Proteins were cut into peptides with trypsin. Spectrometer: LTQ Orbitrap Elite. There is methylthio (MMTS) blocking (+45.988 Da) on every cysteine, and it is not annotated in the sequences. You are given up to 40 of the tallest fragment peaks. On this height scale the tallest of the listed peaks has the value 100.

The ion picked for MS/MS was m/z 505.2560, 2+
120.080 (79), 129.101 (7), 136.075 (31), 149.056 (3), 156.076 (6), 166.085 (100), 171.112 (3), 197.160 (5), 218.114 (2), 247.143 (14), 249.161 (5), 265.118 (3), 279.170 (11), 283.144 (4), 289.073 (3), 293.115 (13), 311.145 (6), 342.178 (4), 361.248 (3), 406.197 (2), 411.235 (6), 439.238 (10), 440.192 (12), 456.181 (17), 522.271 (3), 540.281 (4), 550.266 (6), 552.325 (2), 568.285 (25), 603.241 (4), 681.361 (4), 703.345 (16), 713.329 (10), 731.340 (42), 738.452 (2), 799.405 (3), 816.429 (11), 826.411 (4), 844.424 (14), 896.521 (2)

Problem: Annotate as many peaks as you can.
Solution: 166.085 [y1 +F], 279.170 [y2 +L], 439.238 [b3 +KFY], 568.285 [b4 +E], 731.340 [b5 +Y], 844.424 [b6 +L], 550.266 [b4-H2O], 713.329 [b5-H2O], 826.411 [b6-H2O], 411.235 [a3], 540.281 [a4], 703.345 [a5], 816.429 [a6], 265.118 [int YE-CO], 293.115 [int YE], 406.197 [int EYL], 603.241 [int FYEY], 120.080 [imm F], 136.075 [imm Y]

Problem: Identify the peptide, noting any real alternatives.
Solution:
1) KFYEYLF 95%

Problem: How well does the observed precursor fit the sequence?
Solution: The calculated m/z comes out at 505.2551, for an error of +1.8 ppm.

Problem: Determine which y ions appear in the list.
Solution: y1 and y2.

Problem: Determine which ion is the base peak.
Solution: m/z 166.085 is y1: the last residue (F), charge 1+.

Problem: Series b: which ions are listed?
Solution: b3, b4, b5 and b6.